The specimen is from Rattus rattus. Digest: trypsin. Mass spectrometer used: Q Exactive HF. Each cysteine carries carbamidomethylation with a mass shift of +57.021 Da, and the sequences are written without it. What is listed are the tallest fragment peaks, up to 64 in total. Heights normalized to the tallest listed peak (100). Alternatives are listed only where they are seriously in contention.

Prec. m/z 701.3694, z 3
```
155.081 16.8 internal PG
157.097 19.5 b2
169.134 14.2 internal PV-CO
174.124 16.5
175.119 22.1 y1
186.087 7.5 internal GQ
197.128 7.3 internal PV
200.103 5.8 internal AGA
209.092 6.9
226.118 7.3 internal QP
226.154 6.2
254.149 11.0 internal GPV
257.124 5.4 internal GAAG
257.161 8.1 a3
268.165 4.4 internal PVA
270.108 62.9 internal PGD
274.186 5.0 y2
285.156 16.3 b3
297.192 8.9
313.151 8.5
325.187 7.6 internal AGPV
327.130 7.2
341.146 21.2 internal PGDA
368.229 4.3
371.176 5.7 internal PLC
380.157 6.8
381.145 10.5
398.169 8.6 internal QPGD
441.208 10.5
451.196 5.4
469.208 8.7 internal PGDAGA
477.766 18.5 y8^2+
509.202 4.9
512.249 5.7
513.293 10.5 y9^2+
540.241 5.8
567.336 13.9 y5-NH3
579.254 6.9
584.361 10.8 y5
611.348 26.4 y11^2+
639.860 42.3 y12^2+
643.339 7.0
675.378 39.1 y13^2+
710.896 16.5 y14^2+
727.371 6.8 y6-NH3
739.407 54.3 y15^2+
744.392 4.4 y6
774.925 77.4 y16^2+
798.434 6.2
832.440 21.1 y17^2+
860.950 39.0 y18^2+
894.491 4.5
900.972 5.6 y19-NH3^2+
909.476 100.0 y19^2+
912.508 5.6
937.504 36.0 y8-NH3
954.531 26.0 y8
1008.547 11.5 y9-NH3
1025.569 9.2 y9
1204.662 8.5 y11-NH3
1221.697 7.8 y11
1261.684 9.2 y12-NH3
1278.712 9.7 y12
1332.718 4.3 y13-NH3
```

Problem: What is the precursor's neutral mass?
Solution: Taking the proton mass 1.00728 off the m/z and then multiplying by 3 gives 2101.086 Da.

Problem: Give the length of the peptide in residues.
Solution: 22 amino acid residues.

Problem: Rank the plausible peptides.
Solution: VGQPGDAGAAGPVAPLCPGRVR
Confidence: near certain, 99%